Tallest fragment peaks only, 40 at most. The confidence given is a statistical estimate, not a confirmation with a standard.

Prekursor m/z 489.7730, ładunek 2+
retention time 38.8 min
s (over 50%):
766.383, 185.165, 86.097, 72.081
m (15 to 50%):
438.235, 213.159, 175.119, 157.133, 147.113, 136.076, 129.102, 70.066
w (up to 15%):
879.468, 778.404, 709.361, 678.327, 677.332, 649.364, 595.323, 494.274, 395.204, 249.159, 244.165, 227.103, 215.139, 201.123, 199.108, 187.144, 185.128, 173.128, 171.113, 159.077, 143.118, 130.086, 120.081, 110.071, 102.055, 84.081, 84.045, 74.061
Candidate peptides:
- VLGNTVGYR (moderate)
- VIGNTVGYR (very low)
The sequence fits with Ile and with Leu.
Fragment annotation, taking the likeliest candidate: 175.119: y1, 395.204: y3, 494.274: y4, 595.323: y5, 709.361: y6, 766.383: y7, 879.468: y8, 213.159: b2, 185.165: a2, 143.118: LG-CO internal, 171.113: LG internal, 173.128: TV-CO internal, 201.123: TV internal, 72.081: imm. V, 74.061: imm. T, 86.097: imm. L/I, 136.076: imm. Y

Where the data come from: Proteins were digested with trypsin.